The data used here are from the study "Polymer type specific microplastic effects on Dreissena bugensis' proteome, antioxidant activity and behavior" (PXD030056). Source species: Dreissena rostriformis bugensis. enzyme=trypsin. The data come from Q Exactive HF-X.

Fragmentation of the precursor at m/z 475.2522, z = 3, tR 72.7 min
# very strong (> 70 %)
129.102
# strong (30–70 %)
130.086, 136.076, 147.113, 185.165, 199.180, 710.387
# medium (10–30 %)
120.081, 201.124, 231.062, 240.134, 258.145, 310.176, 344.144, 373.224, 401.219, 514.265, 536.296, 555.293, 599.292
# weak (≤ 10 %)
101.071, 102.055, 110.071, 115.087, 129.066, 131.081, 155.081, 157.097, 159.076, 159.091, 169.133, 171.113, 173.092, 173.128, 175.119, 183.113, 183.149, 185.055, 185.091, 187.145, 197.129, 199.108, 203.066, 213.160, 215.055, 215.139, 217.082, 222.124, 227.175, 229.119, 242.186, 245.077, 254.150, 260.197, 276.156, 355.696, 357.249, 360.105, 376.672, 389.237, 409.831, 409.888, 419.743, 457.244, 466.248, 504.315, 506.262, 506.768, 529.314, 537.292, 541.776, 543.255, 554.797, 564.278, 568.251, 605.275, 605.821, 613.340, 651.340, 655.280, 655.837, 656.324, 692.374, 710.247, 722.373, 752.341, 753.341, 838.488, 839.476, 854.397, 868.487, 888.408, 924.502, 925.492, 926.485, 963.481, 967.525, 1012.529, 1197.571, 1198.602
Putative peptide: ILDDEKPVGFYK
P(correct): 99%
Competing matches: n/a
Elemental formula: C67H102N14O20
Theoretical neutral mass: 1422.7395 Da
Precursor error: -3.3 ppm
Intensity explained: 53%
Cleavages seen: 10 of 11
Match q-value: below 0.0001
Order not fixed by the main ion series: D4-E5
Interpreted peaks: y1 = 147.113; y2 = 310.176; y3 = 457.244; y4 = 514.265; y5 = 613.340; y6 = 710.387; y6(2+) = 355.696; y7 = 838.488; y7(2+) = 419.743; y9(2+) = 541.776; y10 = 1197.571; y10(2+) = 599.292; y11(2+) = 655.837; b2 = 227.175; y1-H2O = 129.102; y1-NH3 = 130.086; b5-H2O = 568.251; a2 = 199.180; int(PVG) = 254.150; int(LDD) = 344.144; int(DDE) = 360.105; int(PVGF) = 401.219; int(PVGFY) = 564.278; immonium E = 102.055; immonium F = 120.081; immonium Y = 136.076